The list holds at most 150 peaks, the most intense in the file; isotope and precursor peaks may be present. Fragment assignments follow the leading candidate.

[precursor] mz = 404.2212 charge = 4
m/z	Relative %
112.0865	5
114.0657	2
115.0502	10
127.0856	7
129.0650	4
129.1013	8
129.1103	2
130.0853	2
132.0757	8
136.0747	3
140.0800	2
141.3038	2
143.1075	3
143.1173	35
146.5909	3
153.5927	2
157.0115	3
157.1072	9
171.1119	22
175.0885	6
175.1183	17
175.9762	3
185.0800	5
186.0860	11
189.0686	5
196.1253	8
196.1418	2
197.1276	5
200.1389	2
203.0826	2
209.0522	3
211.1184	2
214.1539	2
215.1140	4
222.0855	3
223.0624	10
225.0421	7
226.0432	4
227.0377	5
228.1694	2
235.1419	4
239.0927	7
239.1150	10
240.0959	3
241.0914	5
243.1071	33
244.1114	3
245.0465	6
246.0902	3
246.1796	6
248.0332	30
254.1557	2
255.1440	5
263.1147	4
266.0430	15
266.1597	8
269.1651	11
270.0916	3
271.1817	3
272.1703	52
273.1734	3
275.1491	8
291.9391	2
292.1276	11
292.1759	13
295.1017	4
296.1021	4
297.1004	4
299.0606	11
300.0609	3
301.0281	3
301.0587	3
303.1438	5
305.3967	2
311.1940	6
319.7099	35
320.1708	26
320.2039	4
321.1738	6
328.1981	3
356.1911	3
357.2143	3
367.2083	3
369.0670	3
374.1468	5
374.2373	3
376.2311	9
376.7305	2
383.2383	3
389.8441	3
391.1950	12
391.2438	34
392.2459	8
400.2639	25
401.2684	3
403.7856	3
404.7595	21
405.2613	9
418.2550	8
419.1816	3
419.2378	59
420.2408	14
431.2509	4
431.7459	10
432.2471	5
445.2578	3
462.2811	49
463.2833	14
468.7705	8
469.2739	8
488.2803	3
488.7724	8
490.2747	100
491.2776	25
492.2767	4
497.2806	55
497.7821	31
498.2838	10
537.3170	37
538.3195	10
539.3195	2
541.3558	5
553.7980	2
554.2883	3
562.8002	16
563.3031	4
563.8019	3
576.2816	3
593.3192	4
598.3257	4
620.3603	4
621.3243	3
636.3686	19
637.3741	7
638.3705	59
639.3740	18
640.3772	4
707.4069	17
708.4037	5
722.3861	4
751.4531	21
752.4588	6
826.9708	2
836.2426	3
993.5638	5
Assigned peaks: immonium R-NH3 112.0865; internal GG 115.0502; immonium Y 136.0747; internal VA-CO 143.1173; y1-H2O+ 157.1072; internal VA 171.1119; internal AM-CO 175.0885; y1+ 175.1183; internal GQ 186.0860; internal MG 189.0686; internal AM 203.0826; internal TH-CO 211.1184; internal TH 239.1150; internal GGQ 243.1071; internal GGQ isotope 244.1114; internal MGG 246.0902; y2-NH3+ 255.1440; internal HK 266.1597; y4++ 269.1651; y2+ 272.1703; y2+ isotope 273.1734; a2+ 292.1759; b2-NH3+ 303.1438; b2+ 320.1708; b2+ isotope 321.1738; internal GGQI 356.1911; internal THK 367.2083; internal MGGQ 374.1468; y6++ 376.2311; y6++ isotope 376.7305; y3-NH3+ 383.2383; a3+ 391.2438; a3+ isotope 392.2459; y3+ 400.2639; y3+ isotope 401.2684; b3+ 419.2378; b3+ isotope 420.2408; y7-H2O++ 431.2509; y7-NH3++ 431.7459; y7-NH3++ isotope 432.2471; a4+ 462.2811; a4+ isotope 463.2833; y8++ 468.7705; y8++ isotope 469.2739; y9-H2O++ 488.2803; y9-NH3++ 488.7724; b4+ 490.2747; b4+ isotope 491.2776; b4+ 2nd isotope 492.2767; y9++ 497.2806; y9++ isotope 497.7821; y9++ 2nd isotope 498.2838; y10-H2O++ 553.7980; y10-NH3++ 554.2883; y10++ 562.8002; y10++ isotope 563.3031; y10++ 2nd isotope 563.8019; y5-H2O+ 620.3603; y5+ 638.3705; y5+ isotope 639.3740; y5+ 2nd isotope 640.3772; y6+ 751.4531; y6+ isotope 752.4588
Possible peptides:
1) RYVAMGGQITHKPR (0.99)
PTMs: none
Formula: C70H116N24O18S
Calculated monoisotopic mass: 1612.8620 Da
Intensity explained: 65%
Backbone bonds with an ion: 11 of 13
From protein: Putative Nitrite oxidoreductase, cytochrome c containing membrane subunit (NITMOv2_3640, A0A0K2GHE3)
Precursor neutral mass: 1612.856 Da

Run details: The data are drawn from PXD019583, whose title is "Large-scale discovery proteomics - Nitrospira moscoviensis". The sample under study is from Nitrospira moscoviensis. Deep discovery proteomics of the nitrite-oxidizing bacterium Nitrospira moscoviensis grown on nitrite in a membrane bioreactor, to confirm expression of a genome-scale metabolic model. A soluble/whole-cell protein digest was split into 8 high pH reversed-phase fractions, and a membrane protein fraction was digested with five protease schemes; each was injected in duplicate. The protease used was trypsin. Source instrument: Q Exactive.